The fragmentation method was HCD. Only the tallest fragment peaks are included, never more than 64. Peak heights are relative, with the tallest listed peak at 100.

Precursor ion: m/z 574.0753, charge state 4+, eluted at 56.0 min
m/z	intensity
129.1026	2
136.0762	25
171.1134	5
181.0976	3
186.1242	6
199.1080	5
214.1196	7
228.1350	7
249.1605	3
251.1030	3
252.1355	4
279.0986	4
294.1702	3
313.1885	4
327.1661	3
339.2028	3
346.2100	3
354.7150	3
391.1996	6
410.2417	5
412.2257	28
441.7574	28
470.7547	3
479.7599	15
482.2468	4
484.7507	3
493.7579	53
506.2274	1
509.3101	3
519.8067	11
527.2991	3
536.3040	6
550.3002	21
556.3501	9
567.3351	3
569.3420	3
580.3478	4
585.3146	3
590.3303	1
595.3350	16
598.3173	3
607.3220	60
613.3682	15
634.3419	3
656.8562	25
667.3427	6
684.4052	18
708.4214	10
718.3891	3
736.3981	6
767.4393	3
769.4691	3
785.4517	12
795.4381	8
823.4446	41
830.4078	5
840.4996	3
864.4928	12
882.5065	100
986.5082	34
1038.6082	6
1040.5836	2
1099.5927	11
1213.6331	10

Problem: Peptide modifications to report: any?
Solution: No, none to report.

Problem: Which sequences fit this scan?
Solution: RHSTILDYINVVPTAGPLAQK [high, 99%]

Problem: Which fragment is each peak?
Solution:
129.1026	y1-H2O
136.0762	immonium Y
171.1134	int. PT-CO
181.0976	int. PT-H2O
186.1242	int. NV-CO
199.1080	int. PT
214.1196	int. NV
228.1350	int. IN
251.1030	int. DY-CO
279.0986	int. DY
294.1702	b2
313.1885	int. NVV
327.1661	int. PTAG
339.2028	int. AGPL
346.2100	y3
354.7150	b6^2
391.1996	int. YIN
410.2417	int. NVVP
412.2257	b7^2
441.7574	y9^2
482.2468	b4
484.7507	b8-H2O^2
493.7579	b8^2
506.2274	int. DYIN
550.3002	b9^2
556.3501	y5
567.3351	a5
595.3350	b5
598.3173	b10-H2O^2
607.3220	b10^2
613.3682	y6
656.8562	b11^2
684.4052	y7
708.4214	b6
767.4393	y8-H2O
785.4517	y8
823.4446	b7
864.4928	y9-H2O
882.5065	y9
986.5082	b8
1099.5927	b9
1213.6331	b10